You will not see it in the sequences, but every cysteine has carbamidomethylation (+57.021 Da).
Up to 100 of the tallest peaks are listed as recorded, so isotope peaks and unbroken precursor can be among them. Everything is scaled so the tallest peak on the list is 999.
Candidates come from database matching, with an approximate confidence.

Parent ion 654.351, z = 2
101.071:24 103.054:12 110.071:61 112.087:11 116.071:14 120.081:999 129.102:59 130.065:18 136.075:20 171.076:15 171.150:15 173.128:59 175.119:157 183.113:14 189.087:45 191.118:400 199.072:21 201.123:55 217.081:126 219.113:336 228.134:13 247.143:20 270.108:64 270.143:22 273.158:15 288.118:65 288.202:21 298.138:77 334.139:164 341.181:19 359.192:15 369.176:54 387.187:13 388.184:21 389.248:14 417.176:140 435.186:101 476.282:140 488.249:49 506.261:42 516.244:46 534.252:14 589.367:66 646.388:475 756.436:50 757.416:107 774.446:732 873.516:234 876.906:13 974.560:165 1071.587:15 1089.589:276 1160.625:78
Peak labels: 175.119 y1, 288.202 y2, 389.248 y3, 476.282 y4, 589.367 y5, 646.388 y6, 774.446 y7, 873.516 y8, 974.560 y9, 1089.589 y10, 1160.625 y11, 219.113 b2, 334.139 b3, 435.186 b4, 534.252 b5, 756.436 y7-H2O, 757.416 y7-NH3, 1071.587 y10-H2O, 417.176 b4-H2O, 516.244 b5-H2O, 191.118 a2, 506.261 a5, 171.076 int(ST-H2O), 173.128 int(TV-CO), 183.113 int(TV-H2O), 189.087 int(ST), 199.072 int(DT-H2O), 201.123 int(TV), 217.081 int(DT), 228.134 int(VQ), 270.108 int(ADT-H2O), 288.118 int(ADT), 359.192 int(GLST), 387.187 int(ADTV), 101.071 imm(Q), 112.087 imm(R-NH3), 120.081 imm(F)
Best candidate: FADTVQGLSTLR
Estimated confidence: confident
Competing matches: none found
Formula: C57H94N16O19; Monoisotopic mass: 1306.6881 Da; Matched intensity: 92%; Residues whose order the peaks leave open: none

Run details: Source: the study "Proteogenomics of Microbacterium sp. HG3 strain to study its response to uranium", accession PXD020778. Species sampled: Microbacterium sp. The peptides result from digestion with trypsin. Which instrument? Q Exactive HF.